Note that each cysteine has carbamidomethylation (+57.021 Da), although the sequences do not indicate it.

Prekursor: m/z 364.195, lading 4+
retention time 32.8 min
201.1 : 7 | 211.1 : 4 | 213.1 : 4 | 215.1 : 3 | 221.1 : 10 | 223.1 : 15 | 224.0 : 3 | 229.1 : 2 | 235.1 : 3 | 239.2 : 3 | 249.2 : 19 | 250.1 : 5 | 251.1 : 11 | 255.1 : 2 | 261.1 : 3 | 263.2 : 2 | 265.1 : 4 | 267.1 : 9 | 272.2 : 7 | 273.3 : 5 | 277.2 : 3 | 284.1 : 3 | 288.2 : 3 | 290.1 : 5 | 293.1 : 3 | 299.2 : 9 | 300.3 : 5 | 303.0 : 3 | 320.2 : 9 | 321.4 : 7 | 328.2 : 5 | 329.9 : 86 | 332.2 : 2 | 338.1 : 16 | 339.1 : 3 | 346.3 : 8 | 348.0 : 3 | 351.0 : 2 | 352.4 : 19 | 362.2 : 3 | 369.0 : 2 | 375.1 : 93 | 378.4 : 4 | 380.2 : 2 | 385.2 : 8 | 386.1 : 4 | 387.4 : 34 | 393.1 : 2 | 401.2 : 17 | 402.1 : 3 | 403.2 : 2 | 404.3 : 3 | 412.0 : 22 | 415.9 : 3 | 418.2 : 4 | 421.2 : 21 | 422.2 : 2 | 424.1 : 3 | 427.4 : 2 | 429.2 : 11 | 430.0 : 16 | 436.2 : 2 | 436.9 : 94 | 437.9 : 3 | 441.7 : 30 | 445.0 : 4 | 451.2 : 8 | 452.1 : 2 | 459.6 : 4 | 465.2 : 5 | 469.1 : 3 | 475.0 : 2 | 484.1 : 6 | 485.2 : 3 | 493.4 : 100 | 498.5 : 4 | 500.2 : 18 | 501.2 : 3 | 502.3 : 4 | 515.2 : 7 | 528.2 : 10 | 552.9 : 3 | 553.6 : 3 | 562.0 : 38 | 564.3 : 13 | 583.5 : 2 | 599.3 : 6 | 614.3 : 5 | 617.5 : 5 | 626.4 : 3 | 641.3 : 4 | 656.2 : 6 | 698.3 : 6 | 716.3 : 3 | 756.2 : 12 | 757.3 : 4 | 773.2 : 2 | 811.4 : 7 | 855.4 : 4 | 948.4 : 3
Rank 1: MAEHIVDLVRDR - 0.99
Modifications: none | Formula: C61H104N20O19S | Share of listed intensity explained: 52% | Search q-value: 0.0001 | Source protein: Aerobic glycerol-3-phosphate dehydrogenase (glpD, P18158) | Species: Bacillus subtilis | Observed mass: 1452.751 Da | Residues whose order the peaks leave open: A2-E3, L8-R10, D11-R12
Fragment ions: 493.4 y8++, 436.9 y7++, 375.1 y9+++, 329.9 y5++, 562.0 y9++, 387.4 y6++, 441.7 y11+++, 564.3 b5-H2O, 429.2 y3-NH3, 528.2 y4-NH3, 451.2 b4-H2O, 290.1 y2, 469.1 b4, 452.1 b4-H2O isotope

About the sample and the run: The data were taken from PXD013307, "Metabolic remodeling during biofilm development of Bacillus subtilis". The specimen is from Bacillus subtilis subsp. subtilis NCIB 3610 = ATCC 6051 = DSM 10. Sample details: strain: NCIB 3610; material: pellicle biofilm cells; time: 28 h. Peptides were generated by digestion with trypsin. Fragmentation = HCD. Fragment tolerance: 0.5 m/z.